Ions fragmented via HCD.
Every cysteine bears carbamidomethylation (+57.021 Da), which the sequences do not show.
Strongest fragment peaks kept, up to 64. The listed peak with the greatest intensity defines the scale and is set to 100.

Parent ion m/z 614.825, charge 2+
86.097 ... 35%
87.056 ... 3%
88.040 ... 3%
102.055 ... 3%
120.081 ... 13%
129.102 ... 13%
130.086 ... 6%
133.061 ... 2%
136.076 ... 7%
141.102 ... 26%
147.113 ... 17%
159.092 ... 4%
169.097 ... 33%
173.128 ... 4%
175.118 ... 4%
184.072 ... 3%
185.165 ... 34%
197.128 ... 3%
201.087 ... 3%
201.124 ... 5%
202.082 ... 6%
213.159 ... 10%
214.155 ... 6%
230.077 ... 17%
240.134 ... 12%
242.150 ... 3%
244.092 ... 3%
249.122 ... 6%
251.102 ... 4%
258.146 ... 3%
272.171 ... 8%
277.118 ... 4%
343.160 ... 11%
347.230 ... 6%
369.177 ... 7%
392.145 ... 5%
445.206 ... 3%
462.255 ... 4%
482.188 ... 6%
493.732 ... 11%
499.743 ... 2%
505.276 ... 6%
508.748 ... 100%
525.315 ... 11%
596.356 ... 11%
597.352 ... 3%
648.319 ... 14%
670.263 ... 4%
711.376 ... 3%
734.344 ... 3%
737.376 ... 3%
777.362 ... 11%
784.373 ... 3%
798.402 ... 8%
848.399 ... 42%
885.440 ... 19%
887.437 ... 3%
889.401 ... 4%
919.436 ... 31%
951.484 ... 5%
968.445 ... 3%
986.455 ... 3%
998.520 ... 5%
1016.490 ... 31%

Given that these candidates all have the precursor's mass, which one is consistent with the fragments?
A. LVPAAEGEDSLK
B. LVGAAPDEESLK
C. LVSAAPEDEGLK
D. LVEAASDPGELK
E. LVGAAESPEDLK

LVPAAEGEDSLK (A). For the b and y ions, the match counts are 10 for A, 5 for B, 4 for C, 5 for D and 4 for E.

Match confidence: firm
Annotation:
  147.113 y1
  347.230 y3
  462.255 y4
  648.319 y6
  777.362 y7
  848.399 y8
  919.436 y9
  1016.490 y10
  508.748 y10^2
  213.159 b2
  129.102 y1-H2O
  130.086 y1-NH3
  499.743 y10-H2O^2
  185.165 a2
  141.102 internal PA-CO
  169.097 internal PA
  173.128 internal SL-CO
  197.128 internal VP
  201.087 internal AE
  201.124 internal SL
  240.134 internal PAA
  369.177 internal PAAE
  86.097 immonium L/I
  88.040 immonium D
  102.055 immonium E